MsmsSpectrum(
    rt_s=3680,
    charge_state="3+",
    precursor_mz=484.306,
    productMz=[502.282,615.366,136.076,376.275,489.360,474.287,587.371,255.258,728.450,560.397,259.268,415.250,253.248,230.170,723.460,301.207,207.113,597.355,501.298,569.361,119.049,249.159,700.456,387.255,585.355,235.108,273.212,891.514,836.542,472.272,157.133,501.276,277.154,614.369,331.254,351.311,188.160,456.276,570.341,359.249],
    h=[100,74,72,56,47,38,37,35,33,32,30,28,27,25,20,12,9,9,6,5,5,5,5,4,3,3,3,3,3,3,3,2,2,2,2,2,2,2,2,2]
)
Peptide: (+229.16)-ANSIIYALK(+229.16) [secure]
Modified residues: a TMT 6/10/11-plex tag on the N-terminus and a TMT 6/10/11-plex tag on K9
Molecular formula: C62[13C]8H117N13[15N]2O17
Bond coverage: 8 of 8
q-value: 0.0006
Assigned peaks: b3 502.282, b4 615.366, imm. Y 136.076, y1 376.275, y2 489.360, a3 474.287, a4 587.371, b5 728.450, y3 560.397, b2 415.250, cleaved tag 230.170, y4 723.460, b1 301.207, internal YA-CO 207.113, b4-H2O 597.355, internal IY-CO 249.159, a5 700.456, a2 387.255, internal YA 235.108, a1 273.212, b6 891.514, y5 836.542, internal IY 277.154, y1-NH3 359.249

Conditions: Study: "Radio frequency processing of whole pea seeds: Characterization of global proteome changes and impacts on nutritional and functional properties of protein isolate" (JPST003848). Derived from Lathyrus oleraceus subsp. oleraceus. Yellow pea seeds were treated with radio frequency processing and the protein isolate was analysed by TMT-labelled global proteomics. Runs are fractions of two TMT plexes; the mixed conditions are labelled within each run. Sample details: material: seed protein isolate. The peptides result from digestion with trypsin. Instrument = Q Exactive.